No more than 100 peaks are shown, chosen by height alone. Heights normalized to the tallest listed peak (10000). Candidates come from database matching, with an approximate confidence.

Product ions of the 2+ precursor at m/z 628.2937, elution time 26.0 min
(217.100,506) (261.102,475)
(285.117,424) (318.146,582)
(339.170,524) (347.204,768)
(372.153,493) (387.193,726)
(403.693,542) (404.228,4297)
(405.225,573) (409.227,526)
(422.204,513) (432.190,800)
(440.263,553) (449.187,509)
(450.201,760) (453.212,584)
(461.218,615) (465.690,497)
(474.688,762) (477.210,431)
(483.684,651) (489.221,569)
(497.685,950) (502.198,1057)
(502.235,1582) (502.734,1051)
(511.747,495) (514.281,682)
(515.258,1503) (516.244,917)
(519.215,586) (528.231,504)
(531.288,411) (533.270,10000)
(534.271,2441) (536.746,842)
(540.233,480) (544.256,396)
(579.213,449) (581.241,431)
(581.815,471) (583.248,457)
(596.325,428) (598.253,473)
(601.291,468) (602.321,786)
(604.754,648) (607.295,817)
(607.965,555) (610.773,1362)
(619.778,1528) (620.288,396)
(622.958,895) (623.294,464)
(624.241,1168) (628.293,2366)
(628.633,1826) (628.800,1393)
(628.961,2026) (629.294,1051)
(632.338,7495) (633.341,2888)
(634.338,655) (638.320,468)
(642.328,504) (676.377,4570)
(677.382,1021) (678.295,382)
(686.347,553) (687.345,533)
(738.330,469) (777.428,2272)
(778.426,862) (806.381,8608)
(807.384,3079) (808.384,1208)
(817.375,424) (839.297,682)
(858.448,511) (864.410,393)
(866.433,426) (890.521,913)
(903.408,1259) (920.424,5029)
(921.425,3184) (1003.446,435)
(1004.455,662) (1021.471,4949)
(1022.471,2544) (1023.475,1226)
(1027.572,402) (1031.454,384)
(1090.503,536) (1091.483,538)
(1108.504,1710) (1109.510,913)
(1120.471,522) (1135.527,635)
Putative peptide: FSTNC[Propionamide]VEGTAR
How sure: very strong, 99%
PTMs: propionamide on C5 | Peptide ends: one end was not made by the enzyme | Order not shown by the fragments: T9-R11
Fragment assignments: y5+ = 533.27; y7+ = 806.38; y6+ = 632.34; y8+ = 920.42; y9+ = 1021.47; y4+ = 404.23; y8+ isotope = 921.43; y7+ isotope = 807.38; y6+ isotope = 633.34; y9+ isotope = 1022.47; y5+ isotope = 534.27; precursor++ = 628.29; y10+ = 1108.50; y9-H2O++ = 502.24; precursor-NH3++ = 619.78; y5-H2O+ = 515.26; precursor++ isotope = 628.80; y8-NH3+ = 903.41; y9+ 2nd isotope = 1023.48; y7+ 2nd isotope = 808.38; b5+ = 624.24; y9-H2O++ isotope = 502.73; y5-NH3+ = 516.24; y10+ isotope = 1109.51; b4-H2O+ = 432.19; y3+ = 347.20; b4+ = 450.20; y4-NH3+ = 387.19; y9-NH3+ = 1004.46; b3-H2O+ = 318.15; y7++ = 403.69; y10-NH3+ = 1091.48; y10-H2O+ = 1090.50; a4+ = 422.20; b2-H2O+ = 217.10; y9-H2O+ = 1003.45

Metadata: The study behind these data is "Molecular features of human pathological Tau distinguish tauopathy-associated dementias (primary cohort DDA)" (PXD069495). The sample was prepared from Homo sapiens. The sample: material: cerebral cortex; clinical group: chronic traumatic encephalopathy; extract: sarkosyl-insoluble fraction. Digestion of the proteins employed trypsin. The instrument was timsTOF Pro.